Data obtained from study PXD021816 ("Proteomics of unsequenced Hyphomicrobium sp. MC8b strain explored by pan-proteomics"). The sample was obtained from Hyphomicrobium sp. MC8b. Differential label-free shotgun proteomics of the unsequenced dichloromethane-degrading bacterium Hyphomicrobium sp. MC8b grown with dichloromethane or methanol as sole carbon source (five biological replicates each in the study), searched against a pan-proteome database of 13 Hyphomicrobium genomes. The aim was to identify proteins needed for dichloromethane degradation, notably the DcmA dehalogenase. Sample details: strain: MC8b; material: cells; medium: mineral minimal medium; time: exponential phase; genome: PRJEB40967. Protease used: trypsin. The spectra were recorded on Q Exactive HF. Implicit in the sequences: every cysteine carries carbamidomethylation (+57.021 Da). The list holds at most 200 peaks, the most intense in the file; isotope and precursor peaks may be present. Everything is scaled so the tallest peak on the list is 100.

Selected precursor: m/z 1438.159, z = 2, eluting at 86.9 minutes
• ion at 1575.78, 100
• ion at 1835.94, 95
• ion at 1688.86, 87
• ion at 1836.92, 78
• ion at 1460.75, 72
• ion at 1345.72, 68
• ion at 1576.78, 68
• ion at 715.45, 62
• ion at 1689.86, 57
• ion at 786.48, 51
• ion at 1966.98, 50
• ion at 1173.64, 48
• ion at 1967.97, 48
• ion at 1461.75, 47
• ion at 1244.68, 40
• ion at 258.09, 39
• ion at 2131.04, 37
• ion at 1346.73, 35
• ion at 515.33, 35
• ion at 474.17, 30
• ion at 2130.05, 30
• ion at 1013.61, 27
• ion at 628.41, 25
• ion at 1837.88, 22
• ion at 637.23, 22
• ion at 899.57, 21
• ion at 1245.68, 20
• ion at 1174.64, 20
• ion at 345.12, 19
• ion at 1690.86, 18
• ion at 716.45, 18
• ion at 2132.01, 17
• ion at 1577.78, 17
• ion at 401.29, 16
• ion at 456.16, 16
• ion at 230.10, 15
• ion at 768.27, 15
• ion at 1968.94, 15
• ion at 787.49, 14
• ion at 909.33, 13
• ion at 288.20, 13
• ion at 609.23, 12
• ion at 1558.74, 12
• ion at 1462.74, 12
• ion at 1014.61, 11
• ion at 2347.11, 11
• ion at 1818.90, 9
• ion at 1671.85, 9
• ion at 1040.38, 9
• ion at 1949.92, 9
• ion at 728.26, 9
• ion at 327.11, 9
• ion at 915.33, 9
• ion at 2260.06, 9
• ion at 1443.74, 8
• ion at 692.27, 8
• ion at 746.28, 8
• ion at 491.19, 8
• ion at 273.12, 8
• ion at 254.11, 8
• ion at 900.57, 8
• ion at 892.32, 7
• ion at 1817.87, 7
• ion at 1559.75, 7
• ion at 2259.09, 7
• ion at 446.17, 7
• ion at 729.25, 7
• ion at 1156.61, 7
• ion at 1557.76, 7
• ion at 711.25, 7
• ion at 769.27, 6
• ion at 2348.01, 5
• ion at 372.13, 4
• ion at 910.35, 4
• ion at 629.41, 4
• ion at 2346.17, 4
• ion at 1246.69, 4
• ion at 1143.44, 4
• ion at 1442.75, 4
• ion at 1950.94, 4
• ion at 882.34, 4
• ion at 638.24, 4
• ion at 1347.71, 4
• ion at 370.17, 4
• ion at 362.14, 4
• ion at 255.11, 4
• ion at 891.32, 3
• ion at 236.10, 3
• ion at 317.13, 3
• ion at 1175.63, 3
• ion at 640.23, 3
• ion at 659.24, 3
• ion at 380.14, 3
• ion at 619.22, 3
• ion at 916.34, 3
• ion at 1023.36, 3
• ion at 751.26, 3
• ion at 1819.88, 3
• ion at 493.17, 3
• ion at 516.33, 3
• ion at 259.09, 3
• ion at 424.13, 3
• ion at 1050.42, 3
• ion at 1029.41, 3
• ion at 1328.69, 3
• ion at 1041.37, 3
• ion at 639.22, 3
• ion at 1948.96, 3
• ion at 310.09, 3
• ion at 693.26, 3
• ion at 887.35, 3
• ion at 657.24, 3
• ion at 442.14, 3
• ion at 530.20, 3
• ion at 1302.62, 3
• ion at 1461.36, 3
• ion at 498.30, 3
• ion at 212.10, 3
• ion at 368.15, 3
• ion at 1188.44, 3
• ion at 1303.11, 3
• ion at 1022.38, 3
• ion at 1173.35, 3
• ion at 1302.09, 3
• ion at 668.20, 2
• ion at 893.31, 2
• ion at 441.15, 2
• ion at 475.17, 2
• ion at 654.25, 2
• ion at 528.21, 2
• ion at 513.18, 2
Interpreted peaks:
int NP: 212.10
int PC-28: 230.10
b3-18: 255.11
int PC: 258.09
int PC iso1: 259.09
b3: 273.12
y2: 288.20
int PCS-18: 327.11
int PCS: 345.12
b4: 370.17
int NPC: 372.13
int SEY: 380.14
y3: 401.29
int PCSE: 474.17
y4-17: 498.30
b5-17: 513.18
y4: 515.33
y4 iso1: 516.33
b5: 530.20
y5: 628.41
y5 iso1: 629.41
int PCSEY: 637.23
y6: 715.45
y6 iso1: 716.45
b7-18: 728.26
b7-17: 729.25
b7: 746.28
int PCSEYM: 768.27
int PCSEYM iso1: 769.27
y7: 786.48
y7 iso1: 787.49
b8-18: 891.32
b8-17: 892.32
b8-17 iso1: 893.31
y8: 899.57
y8 iso1: 900.57
b8: 909.33
y9: 1013.61
y9 iso1: 1014.61
b9-17: 1023.36
b9: 1040.38
y10-17: 1156.61
y10: 1173.64
y10 iso1: 1174.64
y10 iso2: 1175.63
y11: 1244.68
y11 iso1: 1245.68
y22^2+: 1302.09
y12-17: 1328.69
y12: 1345.72
y12 iso1: 1346.73
y13-18: 1442.75
y13-17: 1443.74
y13: 1460.75
y13 iso1: 1461.75
y14-18: 1557.76
y14-17: 1558.74
y14-17 iso1: 1559.75
y14: 1575.78
y14 iso1: 1576.78
y14 iso2: 1577.78
y15-17: 1671.85
y15: 1688.86
y15 iso1: 1689.86
y15 iso2: 1690.86
y16-17: 1818.90
y16: 1835.94
y17-18: 1948.96
y17: 1966.98
y17 iso1: 1967.97
y18: 2130.05
y19: 2259.09
Peptide: ASNPCSEYMFLDDTACNLASLNLLR - firm
Molecular formula: C121H191N33O42S3; Theoretical neutral mass: 2874.2987 Da; Bonds covered: 21 of 24